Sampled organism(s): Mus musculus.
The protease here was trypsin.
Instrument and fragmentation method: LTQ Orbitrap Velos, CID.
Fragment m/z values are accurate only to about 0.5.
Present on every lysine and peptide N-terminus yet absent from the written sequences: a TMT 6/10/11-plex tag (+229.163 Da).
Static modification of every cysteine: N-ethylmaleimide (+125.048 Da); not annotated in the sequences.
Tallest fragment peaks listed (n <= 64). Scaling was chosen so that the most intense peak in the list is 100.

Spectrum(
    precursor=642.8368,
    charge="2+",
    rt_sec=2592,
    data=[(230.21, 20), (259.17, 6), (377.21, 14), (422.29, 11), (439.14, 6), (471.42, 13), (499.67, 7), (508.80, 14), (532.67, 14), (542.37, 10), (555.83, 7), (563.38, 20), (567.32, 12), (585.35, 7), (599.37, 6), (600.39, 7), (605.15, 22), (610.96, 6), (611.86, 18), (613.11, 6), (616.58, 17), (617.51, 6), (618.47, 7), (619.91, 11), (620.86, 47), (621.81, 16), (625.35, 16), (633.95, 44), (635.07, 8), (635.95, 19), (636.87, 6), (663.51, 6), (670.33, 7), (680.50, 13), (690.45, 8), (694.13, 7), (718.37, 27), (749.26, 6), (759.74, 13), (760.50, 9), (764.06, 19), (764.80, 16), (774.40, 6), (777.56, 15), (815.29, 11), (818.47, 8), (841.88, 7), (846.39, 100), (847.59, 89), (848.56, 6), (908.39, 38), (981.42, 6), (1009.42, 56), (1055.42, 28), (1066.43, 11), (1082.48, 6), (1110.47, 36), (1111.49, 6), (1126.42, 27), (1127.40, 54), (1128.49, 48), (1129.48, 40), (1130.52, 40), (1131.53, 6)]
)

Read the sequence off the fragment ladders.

Converting the precursor at m/z 642.8368 (2+) to neutral mass gives 1283.659 Da.

y-ion series, C-terminus onward, starting at 19.018 (water plus a proton):
y 439.14: +420.12 = a gap that this step does not resolve
y 567.32: +128.18 = Q
y 908.39: +341.07 = a gap consistent with C(+125.05) + L/I
Mass difference, last y ion to MH+: 376.28 = F with the terminal +229.16

b ions, from the N-terminus, starting at a proton (1.007):
b1 377.21: +376.20 = F with the terminal +229.16
b2 605.15: +227.94 = C(+125.05)
b3 718.37: +113.22 = L/I
b4 846.39: +128.02 = Q
b5 1009.42: +163.03 = Y
b6 1110.47: +101.05 = T
Taking water and the last b ion from MH+ leaves 156.19 = R

The peptide FCLQYTR is the match, with a theoretical mass of 1283.654 Da. Telling L from I takes more than these masses.

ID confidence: high, 99%
Ion assignments: 259.17 is y2-NH3, 377.21 is b1, 439.14 is y3, 567.32 is y4, 605.15 is b2, 633.95 is precursor-H2O^2+, 690.45 is a3, 718.37 is b3, 846.39 is b4, 908.39 is y6, 981.42 is a5, 1009.42 is b5, 1082.48 is a6, 1110.47 is b6, 1111.49 is b6 M+1